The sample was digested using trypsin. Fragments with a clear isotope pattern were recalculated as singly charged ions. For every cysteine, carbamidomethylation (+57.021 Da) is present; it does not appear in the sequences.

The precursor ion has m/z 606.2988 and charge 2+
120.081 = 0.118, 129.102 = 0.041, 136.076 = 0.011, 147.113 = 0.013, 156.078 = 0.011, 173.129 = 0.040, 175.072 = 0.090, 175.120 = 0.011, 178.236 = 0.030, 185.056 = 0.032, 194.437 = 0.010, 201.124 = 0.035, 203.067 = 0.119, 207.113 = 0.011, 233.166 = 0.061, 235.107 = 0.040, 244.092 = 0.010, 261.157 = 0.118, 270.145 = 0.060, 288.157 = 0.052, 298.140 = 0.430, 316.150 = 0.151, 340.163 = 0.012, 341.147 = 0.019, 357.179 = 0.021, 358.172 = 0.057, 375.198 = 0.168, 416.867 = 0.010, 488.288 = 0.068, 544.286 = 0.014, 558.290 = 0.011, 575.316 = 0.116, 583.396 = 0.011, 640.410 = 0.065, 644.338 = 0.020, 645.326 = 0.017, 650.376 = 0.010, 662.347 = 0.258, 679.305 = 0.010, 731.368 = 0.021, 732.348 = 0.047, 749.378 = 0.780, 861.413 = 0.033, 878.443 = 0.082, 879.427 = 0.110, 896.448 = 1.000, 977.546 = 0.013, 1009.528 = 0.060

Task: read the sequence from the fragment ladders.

A neutral mass of 1210.583 Da follows from the precursor at m/z 606.2988 with charge 2+.

y ladder, read from the C-terminal end, beginning with water plus a proton (19.018):
y1 147.113: +128.095 = K
y2 261.157: +114.044 = N
y3 375.198: +114.041 = N
y4 488.288: +113.090 = L/I
y5 575.316: +87.028 = S
y6 662.347: +87.031 = S
y7 749.378: +87.031 = S
y8 896.448: +147.070 = F
y9 1009.528: +113.080 = L/I
Spacing between the final y ion and MH+: 202.06 = maybe A + M, or D + S; order not shown

b series, N-terminal residue first, counted from a proton (1.007):
b2 203.067: +202.060 = maybe A + M, or D + S; order not shown
b3 316.150: +113.083 = L/I

Reading, N- to C-terminus: (202.060 Da)LFSSSLNNK (unresolved stretches are given as masses). Mass does not tell L from I, so L stands for either.

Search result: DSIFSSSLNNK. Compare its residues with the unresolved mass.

DS accounts for the 202.060 gap (calc. 202.059).
Its calculated mass is 1210.583 Da, and the precursor gives 1210.583.

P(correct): 0.99
Fragment ions:
ion	m/z
y1	147.113
y2	261.157
y3	375.198
y4	488.288
y5	575.316
y5++	288.157
y6	662.347
y7	749.378
y8	896.448
y9	1009.528
b2	203.067
b3	316.150
y1-H2O	129.102
y3-NH3	358.172
y5-NH3	558.290
y6-H2O	644.338
y6-NH3	645.326
y7-H2O	731.368
y7-NH3	732.348
y8-H2O	878.443
y8-NH3	879.427
b2-H2O	185.056
b3-H2O	298.140
a2	175.072
int SI-CO	173.129
int SI	201.124
int FS-CO	207.113
int FS	235.107
F immonium	120.081